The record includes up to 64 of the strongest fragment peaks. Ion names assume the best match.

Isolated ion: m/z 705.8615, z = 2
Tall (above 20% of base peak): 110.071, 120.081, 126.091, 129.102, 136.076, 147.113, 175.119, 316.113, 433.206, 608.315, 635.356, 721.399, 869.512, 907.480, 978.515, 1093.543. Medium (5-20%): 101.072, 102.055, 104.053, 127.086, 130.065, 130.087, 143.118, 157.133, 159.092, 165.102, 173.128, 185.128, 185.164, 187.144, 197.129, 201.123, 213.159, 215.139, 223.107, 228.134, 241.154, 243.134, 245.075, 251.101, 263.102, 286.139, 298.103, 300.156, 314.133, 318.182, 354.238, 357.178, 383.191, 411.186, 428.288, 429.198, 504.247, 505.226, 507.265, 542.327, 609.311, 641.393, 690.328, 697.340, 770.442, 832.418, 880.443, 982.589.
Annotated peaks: y1 +R 175.119, y4 +FAN 507.265, y5 +T 608.315, y6 +I 721.399, y7 +W 907.480, y8 +A 978.515, y9 +D 1093.543, b2 +FK(+42.01) 318.182, b3 +D 433.206, b4 +A 504.247, b5 +W 690.328, internal-K(+42.01)DA 357.178, imm F 120.081, imm K(ac)-NH3 126.091, imm K(ac) 143.118, imm W 159.092
Best match: FK(+42.01)DAWITFANR
P(correct): 0.99
PTMs: acetylation on K2
Formula: C67H95N17O17
Monoisotopic mass: 1409.7092 Da
Mass error: -0.5 ppm
Share of listed intensity explained: 42%
Bonds covered: 7 of 10
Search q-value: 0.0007
Protein's organism: Streptomyces coelicolor
Precursor neutral mass: 1409.708 Da
Residues the ladder does not order: F1-K2, F8-N10

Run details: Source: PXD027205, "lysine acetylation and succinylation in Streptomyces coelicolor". Source species: Streptomyces coelicolor. Conditions of this sample: strain: M145; material: mycelium cells; medium: TSB with 50 mM glucose; time: log phase, 2 days. Digestion was done with trypsin. Data were collected with HCD fragmentation on Q Exactive HF-X.